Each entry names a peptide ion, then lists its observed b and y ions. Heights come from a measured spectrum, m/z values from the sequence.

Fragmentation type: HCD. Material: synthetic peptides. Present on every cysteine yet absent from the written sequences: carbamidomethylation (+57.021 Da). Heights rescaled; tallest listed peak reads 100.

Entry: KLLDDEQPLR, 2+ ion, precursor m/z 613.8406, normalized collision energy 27
175.119 13 y1
242.186 19 b2
288.203 1 y2
355.270 13 b3
385.256 21 y3
421.716 1 b7++
470.297 15 b4
493.251 2 y8++
513.314 15 y4
549.793 3 y9++
585.324 14 b5
642.357 30 y5
714.367 5 b6
757.384 31 y6
842.425 8 b7
872.411 44 y7
939.478 1 b8
985.495 100 y8
1052.562 4 b9
1098.579 55 y9

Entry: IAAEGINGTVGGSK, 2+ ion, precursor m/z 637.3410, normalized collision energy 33
147.113 5 y1
185.128 100 b2
234.145 5 y2
256.166 38 b3
291.166 8 y3
348.188 39 y4
360.188 1 y8++
385.208 8 b4
442.230 13 b5
445.241 1 y10++
447.256 22 y5
509.762 2 y11++
545.280 5 y12++
548.304 10 y6
555.314 2 b6
580.799 1 y13++
605.325 39 y7
669.357 1 b7
719.368 88 y8
832.452 21 y9
889.474 89 y10
1018.516 33 y11
1089.553 54 y12
1160.591 24 y13

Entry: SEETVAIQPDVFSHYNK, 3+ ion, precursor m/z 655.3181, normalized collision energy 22
147.113 1 y1
217.082 44 b2
261.156 2 y2
346.124 16 b3
398.193 1 y6++
424.219 2 y3
447.172 13 b4
447.727 1 y7++
546.241 7 b5
553.767 25 y9++
561.278 2 y4
617.278 7 b6
617.796 19 y10++
648.310 2 y5
674.338 32 y11++
709.857 100 y12++
730.362 3 b7
759.391 43 y13++
795.378 4 y6
809.915 55 y14++
858.420 1 b8
874.436 81 y15++
894.447 2 y7
938.957 1 y16++
1009.474 1 y8
1106.526 44 y9
1234.585 7 y10
1347.669 2 y11
1418.706 1 y12

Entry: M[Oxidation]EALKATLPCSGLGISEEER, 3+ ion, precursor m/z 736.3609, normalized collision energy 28
175.119 8 y1
277.085 11 b2
304.162 6 y2
348.122 14 b3
433.204 6 y3
437.739 2 b8++
461.206 8 b4
486.265 2 b9++
562.247 8 y4
566.280 4 b10++
618.780 2 y11++
638.307 10 b12++
649.279 53 y5
660.339 4 b6
667.306 54 y12++
694.849 4 b13++
723.360 3 b14++
723.848 5 y13++
761.386 11 b7
762.363 22 y6
819.384 100 y7
873.938 1 y16++
874.470 43 b8
930.480 3 y17++
932.468 14 y8
965.999 5 y18++
989.490 21 y9
1076.522 26 y10
1218.586 2 b11
1236.552 9 y11
1275.607 5 b12
1333.605 11 y12

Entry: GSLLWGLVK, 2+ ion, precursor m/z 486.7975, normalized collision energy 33
145.061 6 b2
147.113 14 y1
246.181 20 y2
258.145 16 b3
358.229 1 y6++
359.265 5 y3
371.229 3 b4
414.771 1 y7++
416.287 34 y4
557.308 2 b5
602.366 100 y5
715.450 73 y6
828.534 16 y7

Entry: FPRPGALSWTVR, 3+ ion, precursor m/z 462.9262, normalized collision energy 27
175.119 10 y1
188.121 1 y3++
201.118 6 b3++
245.128 3 b2
274.187 8 y2
281.161 8 y4++
313.674 8 b6++
324.677 8 y5++
370.216 10 b7++
375.235 55 y3
381.219 2 y6++
401.230 2 b3
413.732 12 b8++
506.772 3 b9++
555.304 6 b5
561.314 50 y4
571.825 19 y10++
620.352 100 y11++
626.341 77 b6
648.346 80 y5
739.425 32 b7
761.430 5 y6
826.457 16 b8
889.489 1 y8
986.542 3 y9

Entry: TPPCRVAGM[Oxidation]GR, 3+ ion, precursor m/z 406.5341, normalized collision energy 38
175.119 21 y1
199.108 18 b2
232.140 21 y2
381.706 1 y7++
436.197 6 y4
461.721 16 y8++
507.234 10 y5
510.247 100 y9++
558.774 6 y10++
606.303 8 y6

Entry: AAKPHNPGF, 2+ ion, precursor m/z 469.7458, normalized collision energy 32
143.081 21 b2
166.086 14 y1
223.108 8 y2
271.176 3 b3
310.169 37 b6++
320.160 100 y3
358.696 6 b7++
368.229 3 b4
387.206 9 b8++
398.709 15 y7++
434.203 26 y4
505.288 24 b5
571.262 13 y5
619.331 45 b6
668.315 61 y6
773.405 6 b8
796.410 20 y7
867.447 7 y8

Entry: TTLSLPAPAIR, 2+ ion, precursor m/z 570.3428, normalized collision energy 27
203.103 8 b2
264.169 1 y5++
288.203 1 y2
312.695 4 y6++
316.187 2 b3
359.240 1 y3
369.237 2 y7++
403.219 6 b4
456.293 3 y4
469.295 1 y9++
516.303 2 b5
527.330 2 y5
613.356 1 b6
624.383 100 y6
684.393 1 b7
737.467 7 y7
824.499 15 y8
937.583 7 y9
1038.631 1 y10

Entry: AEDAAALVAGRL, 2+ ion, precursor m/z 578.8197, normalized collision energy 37
132.102 1 y1
201.087 42 b2
288.203 2 y2
316.114 62 b3
345.224 16 y3
387.151 21 b4
416.262 44 y4
458.188 12 b5
515.330 73 y5
529.225 8 b6
628.414 68 y6
699.451 100 y7
770.488 68 y8
841.525 31 y9
956.552 55 y10

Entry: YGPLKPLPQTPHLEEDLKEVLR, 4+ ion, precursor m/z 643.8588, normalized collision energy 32
175.119 12 y1
221.092 13 b2
288.203 5 y2
318.145 23 b3
322.708 24 y5++
379.250 100 y6++
387.271 19 y3
431.229 15 b4
433.760 6 b8++
436.764 5 y7++
460.921 8 y11+++
493.272 31 y12+++
497.790 4 b9++
501.285 4 y8++
516.314 84 y4
526.954 6 y13+++
548.313 4 b10++
559.324 10 b5
565.806 3 y9++
601.992 48 y15+++
622.348 16 y10++
656.377 2 b6
665.369 8 b12++
672.037 13 y17+++
690.878 33 y11++
714.735 19 y18+++
739.404 73 y12++
752.430 2 y19+++
757.493 7 y6
769.461 28 b7
784.781 7 y20+++
786.433 4 b14++
789.928 17 y13++
803.788 17 y21+++
850.954 3 b15++
853.957 5 y14++
872.520 4 y7
902.484 56 y15++
908.467 40 b16++
959.026 3 y16++
965.009 6 b17++
994.572 5 b9
1001.563 6 y8
1007.552 18 y17++
1095.620 11 b10
1130.605 9 y9
1243.689 9 y10
1477.801 5 y12

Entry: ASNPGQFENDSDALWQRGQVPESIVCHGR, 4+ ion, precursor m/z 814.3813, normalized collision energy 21
159.076 3 b2
232.140 2 y2
273.119 19 b3
314.653 3 y5++
369.199 2 y3
370.172 2 b4
371.195 2 y6++
414.711 4 y7++
427.194 4 b5
527.759 31 y9++
529.230 10 y4
555.252 16 b6
577.293 3 y10++
603.637 4 y15+++
628.298 14 y5
665.011 8 y17+++
702.321 7 b7
703.353 4 y18+++
732.364 5 y19+++
741.382 4 y6
808.721 30 y21+++
811.913 6 y14++
828.414 7 y7
831.363 3 b8
851.735 27 y22+++
900.758 54 y23+++
904.952 11 y15++
943.444 10 y24+++
957.457 4 y8
962.451 15 y25+++
994.802 100 y26+++
997.013 4 y17++
1008.462 3 b27+++
1032.816 2 y27+++
1051.470 7 b19++
1054.510 21 y9
1054.526 21 y18++
1101.004 12 b20++
1212.577 3 y21++

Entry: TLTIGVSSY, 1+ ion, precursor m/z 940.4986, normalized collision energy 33
182.081 22 y1
215.139 100 b2
269.113 27 y2
316.187 79 b3
356.145 24 y3
429.271 4 b4
455.214 4 y4
486.292 20 b5
512.235 5 y5
585.361 7 b6
625.319 6 y6
672.393 1 b7
726.367 1 y7
759.425 1 b8